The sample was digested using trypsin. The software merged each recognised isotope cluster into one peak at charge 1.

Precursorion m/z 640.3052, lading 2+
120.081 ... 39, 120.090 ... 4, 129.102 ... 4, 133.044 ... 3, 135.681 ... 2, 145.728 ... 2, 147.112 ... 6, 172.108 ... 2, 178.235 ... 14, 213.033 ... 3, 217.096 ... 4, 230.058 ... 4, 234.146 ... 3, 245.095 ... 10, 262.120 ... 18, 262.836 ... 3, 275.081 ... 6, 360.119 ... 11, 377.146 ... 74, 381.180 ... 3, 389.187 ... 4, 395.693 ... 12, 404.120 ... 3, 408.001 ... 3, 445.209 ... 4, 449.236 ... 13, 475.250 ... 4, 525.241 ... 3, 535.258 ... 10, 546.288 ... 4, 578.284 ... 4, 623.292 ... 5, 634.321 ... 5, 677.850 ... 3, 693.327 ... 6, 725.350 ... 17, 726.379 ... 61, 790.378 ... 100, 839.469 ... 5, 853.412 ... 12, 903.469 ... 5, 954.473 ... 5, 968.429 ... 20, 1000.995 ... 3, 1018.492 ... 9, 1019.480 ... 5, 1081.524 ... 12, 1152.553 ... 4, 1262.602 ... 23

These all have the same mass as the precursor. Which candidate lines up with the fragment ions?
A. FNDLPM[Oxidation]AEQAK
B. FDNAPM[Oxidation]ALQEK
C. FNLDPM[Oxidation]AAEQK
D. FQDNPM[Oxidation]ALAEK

A, peptide FNDLPM[Oxidation]AEQAK. Matched b and y ion counts: 10 for A, 3 for B, 8 for C and 1 for D.

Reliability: confident, 99%
Identified fragments: 790.378: y7; 377.146: b3; 726.379: y7-CH4SO; 120.081: Imm-F; 262.120: b2; 395.693: y7++; 360.119: b3-NH3; 245.095: b2-NH3; 1018.492: y9; 693.327: y6; 147.112: y1; 839.469: y8-CH4SO; 903.469: y8; 546.288: y5; 475.250: y4; 129.102: y1-H2O